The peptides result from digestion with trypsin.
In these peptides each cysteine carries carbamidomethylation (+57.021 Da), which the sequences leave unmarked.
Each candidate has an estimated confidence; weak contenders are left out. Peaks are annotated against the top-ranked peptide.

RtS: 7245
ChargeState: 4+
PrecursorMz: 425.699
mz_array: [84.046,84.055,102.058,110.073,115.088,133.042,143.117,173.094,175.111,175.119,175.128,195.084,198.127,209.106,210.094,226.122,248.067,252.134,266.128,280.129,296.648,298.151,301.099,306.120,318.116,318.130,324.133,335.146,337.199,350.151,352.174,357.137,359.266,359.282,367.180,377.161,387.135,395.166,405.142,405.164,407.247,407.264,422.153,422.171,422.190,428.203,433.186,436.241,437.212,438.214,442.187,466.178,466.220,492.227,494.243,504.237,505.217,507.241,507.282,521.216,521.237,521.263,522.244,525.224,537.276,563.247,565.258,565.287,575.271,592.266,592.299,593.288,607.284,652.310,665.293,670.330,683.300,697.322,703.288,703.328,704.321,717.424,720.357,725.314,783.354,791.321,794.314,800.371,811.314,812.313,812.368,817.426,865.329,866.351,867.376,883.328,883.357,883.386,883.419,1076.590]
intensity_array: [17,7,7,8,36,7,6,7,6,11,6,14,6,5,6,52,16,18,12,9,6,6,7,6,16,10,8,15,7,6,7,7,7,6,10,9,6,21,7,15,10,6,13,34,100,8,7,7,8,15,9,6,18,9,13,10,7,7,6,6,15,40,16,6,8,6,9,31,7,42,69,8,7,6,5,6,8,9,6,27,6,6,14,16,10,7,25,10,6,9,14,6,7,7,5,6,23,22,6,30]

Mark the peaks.
175.119: y1 | 335.146: y2 | 422.190: y3 | 521.237: y4 | 592.299: y5 | 296.648: y5²⁺ | 720.357: y6 | 817.426: y7 | 395.166: b4 | 466.220: b5 | 565.287: b6 | 725.314: b7 | 812.313: b8 | 883.386: b9 | 442.187: b9²⁺ | 683.300: b14²⁺ | 318.116: y2-NH3 | 405.164: y3-NH3 | 504.237: y4-NH3 | 252.134: y4-H2O²⁺ | 575.271: y5-NH3 | 703.328: y6-NH3 | 352.174: y6-NH3²⁺ | 800.371: y7-NH3 | 377.161: b4-H2O | 794.314: b8-H2O | 865.329: b9-H2O | 433.186: b9-H2O²⁺ | 173.094: a2 | 367.180: a4 | 438.214: a5 | 537.276: a6 | 697.322: a7 | 198.127: internal PQ-CO | 209.106: internal HA | 226.122: internal PQ | 266.128: internal GHA | 306.120: internal EGH-H2O | 324.133: internal EGH | 84.046: imm E-H2O | 102.058: imm E | 110.073: imm H | 133.042: imm C(cam) | 704.321: y6-NH3+i

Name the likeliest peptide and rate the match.
AEGHAVCSAPQAVSCR [99%]

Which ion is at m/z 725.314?
Peak at m/z 725.314, assigned b7: the first 7 residues (AEGHAVC), charge 1+.

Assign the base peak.
At m/z 422.190: y3, corresponding to the last 3 residues (SCR), charge 1+.